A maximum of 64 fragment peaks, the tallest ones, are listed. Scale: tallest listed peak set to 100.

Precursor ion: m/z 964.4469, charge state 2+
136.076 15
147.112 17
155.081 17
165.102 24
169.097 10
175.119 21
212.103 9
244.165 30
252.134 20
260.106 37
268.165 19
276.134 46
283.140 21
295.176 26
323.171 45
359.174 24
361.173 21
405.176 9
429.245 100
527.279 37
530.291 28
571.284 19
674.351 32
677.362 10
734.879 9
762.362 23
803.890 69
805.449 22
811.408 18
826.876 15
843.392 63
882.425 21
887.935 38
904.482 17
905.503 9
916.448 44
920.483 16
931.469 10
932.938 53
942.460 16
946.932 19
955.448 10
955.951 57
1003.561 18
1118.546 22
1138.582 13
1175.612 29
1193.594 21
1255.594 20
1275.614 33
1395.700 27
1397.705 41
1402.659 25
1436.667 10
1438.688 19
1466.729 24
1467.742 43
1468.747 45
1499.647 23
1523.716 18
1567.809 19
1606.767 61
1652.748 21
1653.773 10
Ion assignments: 147.112 [y1]; 276.134 [b2]; 283.140 [int. PNA]; 405.176 [b3]; 429.245 [y4]; 530.291 [y5]; 677.362 [y6]; 762.362 [y13++]; 805.449 [y7]; 826.876 [y14++]; 920.483 [y8]; 955.448 [precursor-H2O++]; 1193.594 [y10]; 1436.667 [y12]; 1499.647 [b12]; 1523.716 [y13]; 1652.748 [y14]
Candidates:
- FQESNEC[Carbamidomethyl]LDKFTPNAK: 0.99
PTMs: carbamidomethylation on C7
Precursor error: +0.6 ppm
Explained intensity: 24%
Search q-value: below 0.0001
Protein: Prefoldin subunit 5 (100116199, A0A7M7LK25)
Location: 53-68
Residues whose order the peaks leave open: F1-Q2, N5-E6, C7-L8, P13-A15

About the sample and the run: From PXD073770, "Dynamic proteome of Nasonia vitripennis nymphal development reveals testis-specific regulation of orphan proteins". The sample derives from Nasonia vitripennis. Proteins were subjected to digestion with trypsin. The instrument was Q Exactive HF.